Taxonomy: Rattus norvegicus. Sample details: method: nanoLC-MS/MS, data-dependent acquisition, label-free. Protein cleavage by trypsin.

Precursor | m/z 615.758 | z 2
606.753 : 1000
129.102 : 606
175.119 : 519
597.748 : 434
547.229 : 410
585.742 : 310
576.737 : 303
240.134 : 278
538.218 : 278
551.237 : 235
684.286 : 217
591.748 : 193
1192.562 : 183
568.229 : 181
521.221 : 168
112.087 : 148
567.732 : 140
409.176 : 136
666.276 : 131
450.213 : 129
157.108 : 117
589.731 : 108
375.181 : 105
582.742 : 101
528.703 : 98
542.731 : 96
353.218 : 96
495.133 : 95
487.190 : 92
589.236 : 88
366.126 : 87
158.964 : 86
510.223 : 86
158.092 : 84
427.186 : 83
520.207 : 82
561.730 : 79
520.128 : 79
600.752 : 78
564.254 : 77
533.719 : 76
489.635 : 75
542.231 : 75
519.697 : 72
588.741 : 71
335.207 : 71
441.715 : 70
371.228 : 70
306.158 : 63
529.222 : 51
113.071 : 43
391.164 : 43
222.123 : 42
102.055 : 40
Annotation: no assignments
Candidate: no reliable match
Measured neutral mass: 1229.501 Da